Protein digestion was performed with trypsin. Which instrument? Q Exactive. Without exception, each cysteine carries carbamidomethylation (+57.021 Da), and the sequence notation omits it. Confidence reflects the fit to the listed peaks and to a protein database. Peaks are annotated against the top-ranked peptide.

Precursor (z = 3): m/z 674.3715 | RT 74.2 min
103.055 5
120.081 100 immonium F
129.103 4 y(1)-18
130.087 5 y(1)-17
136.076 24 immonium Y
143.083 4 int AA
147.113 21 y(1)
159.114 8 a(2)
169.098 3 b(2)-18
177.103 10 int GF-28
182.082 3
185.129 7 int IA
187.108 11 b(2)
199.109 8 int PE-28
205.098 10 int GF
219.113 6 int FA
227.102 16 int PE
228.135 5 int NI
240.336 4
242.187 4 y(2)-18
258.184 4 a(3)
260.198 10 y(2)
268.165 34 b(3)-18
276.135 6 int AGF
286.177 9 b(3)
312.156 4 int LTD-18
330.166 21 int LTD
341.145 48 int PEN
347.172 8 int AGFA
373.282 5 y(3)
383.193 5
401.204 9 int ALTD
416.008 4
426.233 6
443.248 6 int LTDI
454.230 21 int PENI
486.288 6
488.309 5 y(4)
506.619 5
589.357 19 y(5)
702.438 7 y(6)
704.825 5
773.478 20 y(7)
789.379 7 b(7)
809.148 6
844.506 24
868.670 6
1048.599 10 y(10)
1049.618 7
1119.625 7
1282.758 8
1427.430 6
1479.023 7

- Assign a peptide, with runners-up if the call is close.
  VSVYPENIAGFAALTDIIK
Estimated confidence: 99%

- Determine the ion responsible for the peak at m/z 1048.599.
  m/z: 1048.599 | Ion: y(10) | Description: the last 10 residues (GFAALTDIIK), charge 1+